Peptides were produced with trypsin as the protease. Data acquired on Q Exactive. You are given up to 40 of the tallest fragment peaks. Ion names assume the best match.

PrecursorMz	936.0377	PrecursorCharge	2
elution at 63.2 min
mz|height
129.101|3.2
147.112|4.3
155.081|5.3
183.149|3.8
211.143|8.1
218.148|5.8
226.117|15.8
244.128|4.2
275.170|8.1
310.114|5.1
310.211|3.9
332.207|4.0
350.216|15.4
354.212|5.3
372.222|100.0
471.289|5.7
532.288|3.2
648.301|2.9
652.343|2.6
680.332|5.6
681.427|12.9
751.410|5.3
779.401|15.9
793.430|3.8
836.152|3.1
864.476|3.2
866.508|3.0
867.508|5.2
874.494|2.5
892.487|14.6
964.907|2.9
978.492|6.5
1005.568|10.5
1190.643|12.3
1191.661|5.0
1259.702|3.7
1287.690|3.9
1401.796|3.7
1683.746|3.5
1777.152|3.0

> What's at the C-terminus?
K, lysine.

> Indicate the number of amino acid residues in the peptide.
19 residues.

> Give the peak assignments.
{"129.101": "y1-H2O", "147.112": "y1", "155.081": "int PG", "183.149": "int PL-CO", "211.143": "int PL", "218.148": "y2", "226.117": "int QP", "275.170": "y3", "310.114": "int HGD", "310.211": "int PLV", "332.207": "b3-H2O", "350.216": "b3", "354.212": "y4-H2O", "372.222": "y4", "471.289": "y5", "648.301": "b7-H2O", "681.427": "y7", "751.410": "a8", "779.401": "b8", "866.508": "y9", "892.487": "b9", "1005.568": "b10", "1190.643": "b12", "1259.702": "a13", "1287.690": "b13"}

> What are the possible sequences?
LVHGDSGLLIGQPLVPGAK, 0.99